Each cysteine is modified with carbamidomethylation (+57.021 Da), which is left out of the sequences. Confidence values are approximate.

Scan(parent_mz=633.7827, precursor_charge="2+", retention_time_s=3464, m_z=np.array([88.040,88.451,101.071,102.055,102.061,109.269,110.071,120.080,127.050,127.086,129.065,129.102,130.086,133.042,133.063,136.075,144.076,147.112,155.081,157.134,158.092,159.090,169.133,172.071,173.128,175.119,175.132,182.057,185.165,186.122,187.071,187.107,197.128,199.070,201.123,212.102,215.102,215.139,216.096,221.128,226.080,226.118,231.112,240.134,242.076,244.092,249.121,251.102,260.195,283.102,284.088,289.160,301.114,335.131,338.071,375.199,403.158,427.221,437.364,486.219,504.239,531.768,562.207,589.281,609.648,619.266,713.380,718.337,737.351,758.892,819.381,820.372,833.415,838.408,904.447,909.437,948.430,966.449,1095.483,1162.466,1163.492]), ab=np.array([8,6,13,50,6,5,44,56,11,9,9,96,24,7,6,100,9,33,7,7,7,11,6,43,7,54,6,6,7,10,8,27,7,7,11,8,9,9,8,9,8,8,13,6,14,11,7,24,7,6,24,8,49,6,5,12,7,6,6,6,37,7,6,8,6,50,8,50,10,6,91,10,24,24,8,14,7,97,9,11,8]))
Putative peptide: NGEFTVDEAER (confident)
Chemical formula: C52H79N15O22
Calculated monoisotopic mass: 1265.5524 Da
Precursor mass error: -1.2 ppm
Share of listed intensity explained: 50%
Backbone bonds with an ion: 8 of 10
Source protein: PIK3AP1 (MEDL_35201, A0A8S3SNU5)
Residues: 483-493
Matched peaks:
immonium D	88.040
immonium E	102.055
immonium F	120.080
a2+	144.076
y1-NH3+	158.092
b2+	172.071
internal TV-CO	173.128
y1+	175.119
internal GE	187.071
internal VD-CO	187.107
internal TV	201.123
internal VD	215.102
internal FT-CO	221.128
internal FT-H2O	231.112
internal FT	249.121
b3-H2O+	283.102
b3-NH3+	284.088
b3+	301.114
y3+	375.199
y4+	504.239
y5+	619.266
y6+	718.337
y7+	819.381
y8-H2O+	948.430
y8+	966.449
y9+	1095.483

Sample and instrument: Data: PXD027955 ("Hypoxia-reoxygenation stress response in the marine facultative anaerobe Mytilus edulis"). Sample from Mytilus edulis. Experimental condition: material: digestive gland mitochondria; extract: phosphoprotein enrichment; treatment: normoxic control. Protease for the digest: trypsin. Analysis was carried out on Q Exactive.